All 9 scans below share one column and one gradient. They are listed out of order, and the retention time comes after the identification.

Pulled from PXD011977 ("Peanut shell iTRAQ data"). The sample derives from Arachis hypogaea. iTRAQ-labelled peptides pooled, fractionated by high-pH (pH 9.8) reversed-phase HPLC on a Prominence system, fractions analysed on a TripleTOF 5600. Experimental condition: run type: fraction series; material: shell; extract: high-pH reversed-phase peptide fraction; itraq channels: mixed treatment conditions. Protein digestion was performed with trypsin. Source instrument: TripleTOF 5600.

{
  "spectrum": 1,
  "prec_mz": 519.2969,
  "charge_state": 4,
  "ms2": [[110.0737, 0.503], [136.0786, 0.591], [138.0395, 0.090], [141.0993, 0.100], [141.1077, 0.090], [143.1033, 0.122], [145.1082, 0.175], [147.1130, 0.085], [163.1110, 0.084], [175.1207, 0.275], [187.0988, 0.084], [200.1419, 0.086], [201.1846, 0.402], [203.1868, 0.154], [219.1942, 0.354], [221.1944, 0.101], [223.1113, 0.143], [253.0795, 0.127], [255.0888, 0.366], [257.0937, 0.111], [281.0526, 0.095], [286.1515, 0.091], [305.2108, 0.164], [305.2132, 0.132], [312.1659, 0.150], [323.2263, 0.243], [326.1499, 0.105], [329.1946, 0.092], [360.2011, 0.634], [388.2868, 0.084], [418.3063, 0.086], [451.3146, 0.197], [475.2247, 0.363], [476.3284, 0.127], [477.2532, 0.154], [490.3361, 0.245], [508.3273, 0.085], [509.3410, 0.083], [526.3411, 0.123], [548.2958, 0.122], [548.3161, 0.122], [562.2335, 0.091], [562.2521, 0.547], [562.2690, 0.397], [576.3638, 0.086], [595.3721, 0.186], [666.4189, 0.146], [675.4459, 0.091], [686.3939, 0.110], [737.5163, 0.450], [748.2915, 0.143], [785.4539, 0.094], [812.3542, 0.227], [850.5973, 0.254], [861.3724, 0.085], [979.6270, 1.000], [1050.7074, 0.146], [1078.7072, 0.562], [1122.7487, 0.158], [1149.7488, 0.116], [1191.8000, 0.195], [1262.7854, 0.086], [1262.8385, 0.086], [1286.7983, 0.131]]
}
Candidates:
1. [iTRAQ8plex]-K[iTRAQ8plex]LEVIASYSN[Deamidated]GQR (0.99)
Identified fragments: y(1) 175.1207, y(3) 360.2011, y(4) 475.2247, y(5) 562.2521, y(7) 812.3542, b(1) 737.5163, b(2) 850.5973, b(3) 979.6270, b(4) 1078.7072, b(5) 1191.8000, b(6) 1262.8385, b(7)²⁺ 675.4459, y(2)-NH3 286.1515, b(7)-H2O²⁺ 666.4189, imm Y 136.0786, whole tag 305.2132
RT (min): 21.9

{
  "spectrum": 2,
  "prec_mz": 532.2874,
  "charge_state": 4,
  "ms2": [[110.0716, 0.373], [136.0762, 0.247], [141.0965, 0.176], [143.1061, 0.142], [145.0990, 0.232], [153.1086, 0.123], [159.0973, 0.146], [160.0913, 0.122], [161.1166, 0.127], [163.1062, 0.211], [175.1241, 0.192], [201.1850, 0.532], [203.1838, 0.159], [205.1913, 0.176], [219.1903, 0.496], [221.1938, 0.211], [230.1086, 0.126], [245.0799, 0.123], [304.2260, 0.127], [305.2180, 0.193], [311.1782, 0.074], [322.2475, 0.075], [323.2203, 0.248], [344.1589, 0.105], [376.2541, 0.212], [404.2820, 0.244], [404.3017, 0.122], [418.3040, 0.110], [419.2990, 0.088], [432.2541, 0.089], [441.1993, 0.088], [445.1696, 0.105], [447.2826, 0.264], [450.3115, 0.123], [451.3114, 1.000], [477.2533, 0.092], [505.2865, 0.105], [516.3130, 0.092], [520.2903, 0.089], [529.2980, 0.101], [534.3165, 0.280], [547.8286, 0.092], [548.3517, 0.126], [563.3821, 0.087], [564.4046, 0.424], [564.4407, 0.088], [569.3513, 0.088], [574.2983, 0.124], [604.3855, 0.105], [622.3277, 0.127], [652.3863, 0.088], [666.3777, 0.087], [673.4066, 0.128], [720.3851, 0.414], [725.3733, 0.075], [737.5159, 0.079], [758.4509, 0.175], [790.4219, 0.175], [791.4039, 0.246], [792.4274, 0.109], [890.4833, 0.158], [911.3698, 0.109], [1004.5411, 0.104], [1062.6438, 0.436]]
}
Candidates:
1. [iTRAQ8plex]-AASAN[Deamidated]AVNQSDEVLK[iTRAQ8plex] (0.95)
Identified fragments: y(1) 451.3114, y(2) 564.4046, b(1) 376.2541, b(2) 447.2826, b(3) 534.3165, b(5) 720.3851, b(7) 890.4833, b(8) 1004.5411, b(3)-H2O 516.3130, a(2) 419.2990, int(NQSD) 445.1696
RT (min): 14.4

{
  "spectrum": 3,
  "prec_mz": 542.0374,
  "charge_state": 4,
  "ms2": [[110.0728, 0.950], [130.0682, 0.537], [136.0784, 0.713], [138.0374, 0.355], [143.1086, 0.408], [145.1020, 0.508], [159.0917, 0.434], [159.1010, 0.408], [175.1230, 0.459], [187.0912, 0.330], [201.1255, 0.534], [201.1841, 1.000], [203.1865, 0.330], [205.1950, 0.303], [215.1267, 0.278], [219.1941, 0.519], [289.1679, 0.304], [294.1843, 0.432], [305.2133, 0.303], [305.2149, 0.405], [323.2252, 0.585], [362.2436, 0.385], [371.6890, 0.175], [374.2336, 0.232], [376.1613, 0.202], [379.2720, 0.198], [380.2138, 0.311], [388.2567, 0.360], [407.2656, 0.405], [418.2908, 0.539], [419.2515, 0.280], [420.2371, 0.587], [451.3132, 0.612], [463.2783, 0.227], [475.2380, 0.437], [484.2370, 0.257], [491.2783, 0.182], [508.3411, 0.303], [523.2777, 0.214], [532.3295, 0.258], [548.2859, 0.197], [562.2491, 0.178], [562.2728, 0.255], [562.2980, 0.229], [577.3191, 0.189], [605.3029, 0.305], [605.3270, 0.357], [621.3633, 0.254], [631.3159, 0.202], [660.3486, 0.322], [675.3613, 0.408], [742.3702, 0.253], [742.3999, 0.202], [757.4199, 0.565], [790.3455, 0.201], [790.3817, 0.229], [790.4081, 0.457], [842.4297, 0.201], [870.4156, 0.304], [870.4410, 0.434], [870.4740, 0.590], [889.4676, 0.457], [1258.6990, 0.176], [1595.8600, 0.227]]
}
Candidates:
1. [iTRAQ8plex]-N[Deamidated]ANHQPPVLVDLSWNR (0.98)
Identified fragments: y(3) 475.2380, y(4) 562.2728, y(5) 675.3613, y(6) 790.3817, y(7) 889.4676, b(1) 420.2371, b(2) 491.2783, b(3) 605.3270, b(4) 742.3702, b(4)²⁺ 371.6890, b(5) 870.4410, b(9)-H2O 1258.6990, a(2) 463.2783, a(3) 577.3191, int(PPVL) 407.2656, int(PPVLVD) 621.3633, imm H 110.0728, imm W 159.0917, whole tag 305.2133
RT (min): 30.8

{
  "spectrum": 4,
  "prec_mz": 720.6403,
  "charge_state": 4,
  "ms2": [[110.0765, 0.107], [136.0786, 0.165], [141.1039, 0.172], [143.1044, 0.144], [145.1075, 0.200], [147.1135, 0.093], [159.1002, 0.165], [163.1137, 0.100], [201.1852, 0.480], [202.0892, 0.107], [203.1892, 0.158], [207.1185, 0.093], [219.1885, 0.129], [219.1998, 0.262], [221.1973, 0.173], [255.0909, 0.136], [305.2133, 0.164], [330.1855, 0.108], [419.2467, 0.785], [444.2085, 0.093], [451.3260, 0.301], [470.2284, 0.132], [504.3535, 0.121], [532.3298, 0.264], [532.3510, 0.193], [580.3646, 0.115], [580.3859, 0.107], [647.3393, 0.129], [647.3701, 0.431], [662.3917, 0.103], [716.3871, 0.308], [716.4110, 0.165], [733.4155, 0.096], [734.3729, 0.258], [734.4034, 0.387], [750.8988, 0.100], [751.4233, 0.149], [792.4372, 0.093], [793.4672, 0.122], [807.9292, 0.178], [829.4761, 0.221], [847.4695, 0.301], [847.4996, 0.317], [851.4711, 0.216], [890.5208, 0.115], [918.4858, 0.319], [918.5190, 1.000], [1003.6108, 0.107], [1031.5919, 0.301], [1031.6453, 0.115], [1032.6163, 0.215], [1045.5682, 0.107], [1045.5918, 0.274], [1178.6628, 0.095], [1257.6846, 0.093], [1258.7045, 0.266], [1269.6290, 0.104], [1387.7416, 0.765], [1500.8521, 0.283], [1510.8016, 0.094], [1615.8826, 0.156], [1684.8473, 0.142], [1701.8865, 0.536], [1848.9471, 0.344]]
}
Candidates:
1. [iTRAQ8plex]-NIN[Deamidated]SLALFSNIEVNPRPDEK[iTRAQ8plex] (0.98)
Identified fragments: y(1) 451.3260, y(2) 580.3646, y(4) 792.4372, y(6) 1045.5918, y(8) 1258.7045, y(9) 1387.7416, y(10) 1500.8521, y(11)²⁺ 807.9292, y(12) 1701.8865, y(12)²⁺ 851.4711, y(13) 1848.9471, b(2) 532.3298, b(3) 647.3701, b(4) 734.4034, b(5) 847.4695, b(6) 918.5190, b(7) 1031.5919, b(8) 1178.6628, y(12)-NH3 1684.8473, b(5)-H2O 829.4761, a(2) 504.3535, a(6) 890.5208, a(7) 1003.6108, parent-NH3⁴⁺ 716.3871, int(SNIE) 444.2085, whole tag 305.2133
RT (min): 36.4

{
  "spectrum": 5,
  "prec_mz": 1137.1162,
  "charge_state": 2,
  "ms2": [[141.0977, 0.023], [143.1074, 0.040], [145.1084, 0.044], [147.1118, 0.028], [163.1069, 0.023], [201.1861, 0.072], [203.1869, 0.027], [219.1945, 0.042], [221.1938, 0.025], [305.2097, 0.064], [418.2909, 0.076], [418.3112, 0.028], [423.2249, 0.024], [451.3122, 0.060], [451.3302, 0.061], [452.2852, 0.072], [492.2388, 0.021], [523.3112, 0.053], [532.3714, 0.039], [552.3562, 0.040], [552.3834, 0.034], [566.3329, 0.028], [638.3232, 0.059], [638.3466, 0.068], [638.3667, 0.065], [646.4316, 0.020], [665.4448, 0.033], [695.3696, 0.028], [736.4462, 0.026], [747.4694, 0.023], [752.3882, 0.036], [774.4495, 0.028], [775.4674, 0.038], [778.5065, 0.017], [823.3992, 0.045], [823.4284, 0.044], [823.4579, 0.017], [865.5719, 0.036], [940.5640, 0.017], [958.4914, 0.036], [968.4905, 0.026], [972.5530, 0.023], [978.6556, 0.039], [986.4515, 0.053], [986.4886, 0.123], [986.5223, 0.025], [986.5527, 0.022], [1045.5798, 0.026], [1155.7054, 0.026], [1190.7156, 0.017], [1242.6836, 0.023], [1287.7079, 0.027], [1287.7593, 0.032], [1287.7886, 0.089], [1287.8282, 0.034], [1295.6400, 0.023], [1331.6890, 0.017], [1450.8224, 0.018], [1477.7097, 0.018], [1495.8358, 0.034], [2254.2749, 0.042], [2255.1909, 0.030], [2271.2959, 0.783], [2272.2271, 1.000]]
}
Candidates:
1. [iTRAQ8plex]-FAN[Deamidated]GGAYPPDLSLITK[iTRAQ8plex] (0.99)
Identified fragments: y(1) 451.3122, y(2) 552.3562, y(3) 665.4448, y(5) 865.5719, y(6) 978.6556, y(8) 1190.7156, y(9) 1287.7886, y(10) 1450.8224, b(1) 452.2852, b(2) 523.3112, b(3) 638.3466, b(4) 695.3696, b(5) 752.3882, b(6) 823.4284, b(7) 986.4886, b(10) 1295.6400, b(7)-H2O 968.4905, b(12)-H2O 1477.7097, a(7) 958.4914, int(PPDL) 423.2249
RT (min): 38.1

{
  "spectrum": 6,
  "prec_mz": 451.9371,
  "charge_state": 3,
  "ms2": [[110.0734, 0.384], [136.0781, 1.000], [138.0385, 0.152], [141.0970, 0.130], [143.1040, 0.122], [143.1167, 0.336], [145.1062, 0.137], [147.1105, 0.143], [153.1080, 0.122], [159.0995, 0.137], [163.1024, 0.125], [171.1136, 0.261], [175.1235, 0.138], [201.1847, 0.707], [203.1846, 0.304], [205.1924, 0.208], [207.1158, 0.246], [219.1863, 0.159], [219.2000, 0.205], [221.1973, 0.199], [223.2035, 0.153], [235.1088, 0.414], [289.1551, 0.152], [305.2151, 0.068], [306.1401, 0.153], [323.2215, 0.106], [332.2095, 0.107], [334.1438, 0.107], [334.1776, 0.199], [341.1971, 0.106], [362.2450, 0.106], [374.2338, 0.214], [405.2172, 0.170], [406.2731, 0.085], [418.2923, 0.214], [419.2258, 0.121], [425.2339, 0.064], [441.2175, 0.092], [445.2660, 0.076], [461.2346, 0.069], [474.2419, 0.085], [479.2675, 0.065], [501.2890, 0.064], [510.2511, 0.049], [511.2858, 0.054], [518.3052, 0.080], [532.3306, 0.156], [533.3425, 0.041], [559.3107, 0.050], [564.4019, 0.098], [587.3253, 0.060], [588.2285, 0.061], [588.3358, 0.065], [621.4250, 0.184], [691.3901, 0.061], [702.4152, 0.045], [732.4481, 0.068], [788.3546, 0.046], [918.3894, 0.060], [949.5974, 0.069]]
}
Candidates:
1. VAYALSQGLK[iTRAQ8plex] (0.99)
Identified fragments: y(2) 564.4019, y(3) 621.4250, y(6) 949.5974, b(2) 171.1136, b(3) 334.1776, b(4) 405.2172, b(5) 518.3052, y(4)-NH3 732.4481, b(6)-H2O 587.3253, a(2) 143.1167, imm Y 136.0781, whole tag 305.2151
RT (min): 16.9

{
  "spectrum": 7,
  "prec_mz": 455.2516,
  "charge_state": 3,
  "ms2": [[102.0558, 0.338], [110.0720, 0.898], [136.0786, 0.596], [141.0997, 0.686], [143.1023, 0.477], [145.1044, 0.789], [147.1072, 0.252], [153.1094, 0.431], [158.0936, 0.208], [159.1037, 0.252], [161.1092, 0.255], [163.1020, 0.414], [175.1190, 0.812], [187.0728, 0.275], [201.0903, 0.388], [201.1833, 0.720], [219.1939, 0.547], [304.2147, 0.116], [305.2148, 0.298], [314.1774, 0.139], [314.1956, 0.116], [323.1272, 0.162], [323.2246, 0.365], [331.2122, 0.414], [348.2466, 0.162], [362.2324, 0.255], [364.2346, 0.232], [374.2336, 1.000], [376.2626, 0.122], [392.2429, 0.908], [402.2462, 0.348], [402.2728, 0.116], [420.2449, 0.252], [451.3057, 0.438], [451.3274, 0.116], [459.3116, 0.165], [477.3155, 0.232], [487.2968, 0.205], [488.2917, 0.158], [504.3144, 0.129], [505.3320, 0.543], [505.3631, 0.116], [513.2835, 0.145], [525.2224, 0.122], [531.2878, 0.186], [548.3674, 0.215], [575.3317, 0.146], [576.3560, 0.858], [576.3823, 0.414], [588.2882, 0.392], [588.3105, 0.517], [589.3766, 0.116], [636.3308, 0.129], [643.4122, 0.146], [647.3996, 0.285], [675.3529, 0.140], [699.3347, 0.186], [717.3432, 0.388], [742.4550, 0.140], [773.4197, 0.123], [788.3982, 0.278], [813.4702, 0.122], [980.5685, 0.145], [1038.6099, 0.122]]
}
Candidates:
1. [iTRAQ8plex]-SLAAEGEAGVR (0.99)
Identified fragments: y(1) 175.1190, y(3) 331.2122, y(4) 402.2462, y(5) 531.2878, y(6) 588.3105, y(7) 717.3432, y(8) 788.3982, b(1) 392.2429, b(2) 505.3320, b(3) 576.3560, b(4) 647.3996, y(1)-NH3 158.0936, y(3)-NH3 314.1774, y(5)-H2O 513.2835, y(7)-H2O 699.3347, a(3) 548.3674, imm E 102.0558, whole tag 305.2148
RT (min): 9.2

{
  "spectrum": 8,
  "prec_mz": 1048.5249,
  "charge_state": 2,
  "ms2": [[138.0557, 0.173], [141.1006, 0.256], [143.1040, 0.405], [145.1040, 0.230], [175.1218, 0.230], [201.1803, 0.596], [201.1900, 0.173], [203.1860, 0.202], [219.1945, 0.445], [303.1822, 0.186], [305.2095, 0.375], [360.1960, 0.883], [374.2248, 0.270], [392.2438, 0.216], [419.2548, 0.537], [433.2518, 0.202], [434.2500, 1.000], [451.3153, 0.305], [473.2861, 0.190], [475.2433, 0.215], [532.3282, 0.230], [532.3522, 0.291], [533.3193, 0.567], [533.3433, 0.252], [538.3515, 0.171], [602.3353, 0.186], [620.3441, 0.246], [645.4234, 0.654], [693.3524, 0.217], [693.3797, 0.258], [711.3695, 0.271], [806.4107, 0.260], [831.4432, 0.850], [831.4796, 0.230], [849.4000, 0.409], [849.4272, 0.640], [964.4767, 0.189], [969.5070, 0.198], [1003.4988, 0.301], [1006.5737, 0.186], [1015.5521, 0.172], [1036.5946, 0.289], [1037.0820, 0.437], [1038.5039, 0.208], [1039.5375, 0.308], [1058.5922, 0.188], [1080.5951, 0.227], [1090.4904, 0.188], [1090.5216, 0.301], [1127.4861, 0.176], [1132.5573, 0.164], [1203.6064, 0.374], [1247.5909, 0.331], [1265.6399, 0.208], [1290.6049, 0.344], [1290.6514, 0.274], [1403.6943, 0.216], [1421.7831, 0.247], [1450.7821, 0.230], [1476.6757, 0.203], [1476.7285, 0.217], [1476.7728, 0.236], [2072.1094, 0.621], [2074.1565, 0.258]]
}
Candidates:
1. [iTRAQ8plex]-EVSWSISGDNLMVQAR (0.99)
Identified fragments: y(1) 175.1218, y(4) 473.2861, y(7) 831.4432, y(9) 1003.4988, y(10) 1090.5216, y(11) 1203.6064, y(12) 1290.6514, y(13) 1476.7285, b(1) 434.2500, b(2) 533.3193, b(3) 620.3441, b(9) 1265.6399, b(3)-H2O 602.3353, parent-H2O²⁺ 1039.5375, whole tag 305.2095
RT (min): 35.7

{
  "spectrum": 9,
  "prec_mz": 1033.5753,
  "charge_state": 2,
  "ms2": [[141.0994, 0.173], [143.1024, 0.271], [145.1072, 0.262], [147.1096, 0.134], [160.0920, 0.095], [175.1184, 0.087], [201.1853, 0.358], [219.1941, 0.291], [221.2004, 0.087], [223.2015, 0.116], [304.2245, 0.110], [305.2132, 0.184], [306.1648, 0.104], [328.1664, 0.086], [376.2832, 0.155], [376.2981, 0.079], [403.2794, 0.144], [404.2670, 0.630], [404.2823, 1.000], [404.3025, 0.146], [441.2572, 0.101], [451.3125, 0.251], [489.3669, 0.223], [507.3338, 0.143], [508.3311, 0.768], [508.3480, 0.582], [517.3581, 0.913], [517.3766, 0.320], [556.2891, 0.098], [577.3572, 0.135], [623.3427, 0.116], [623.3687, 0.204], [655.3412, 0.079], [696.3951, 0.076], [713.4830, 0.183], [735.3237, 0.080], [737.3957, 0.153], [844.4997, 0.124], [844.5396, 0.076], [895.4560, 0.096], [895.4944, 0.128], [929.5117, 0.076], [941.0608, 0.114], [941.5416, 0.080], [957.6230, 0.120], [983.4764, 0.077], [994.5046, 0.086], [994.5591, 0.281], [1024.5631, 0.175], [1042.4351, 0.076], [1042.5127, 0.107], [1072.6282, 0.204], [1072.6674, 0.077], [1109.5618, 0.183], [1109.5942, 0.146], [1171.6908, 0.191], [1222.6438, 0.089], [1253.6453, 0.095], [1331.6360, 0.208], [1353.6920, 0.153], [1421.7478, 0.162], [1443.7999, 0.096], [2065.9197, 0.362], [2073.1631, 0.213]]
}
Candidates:
1. [iTRAQ8plex]-VLPVMIDVGTNN[Deamidated]GK[iTRAQ8plex] (0.99)
Identified fragments: y(1) 451.3125, y(2) 508.3480, y(3) 623.3687, y(4) 737.3957, y(6) 895.4944, y(7) 994.5591, y(8) 1109.5618, y(9) 1222.6438, y(10) 1353.6920, b(1) 404.2823, b(2) 517.3581, b(4) 713.4830, b(5) 844.5396, b(6) 957.6230, b(7) 1072.6282, b(8) 1171.6908, b(11) 1443.7999, a(1) 376.2832, a(2) 489.3669, int(PVM) 328.1664, int(PVMIDV) 655.3412, whole tag 305.2132
RT (min): 34.8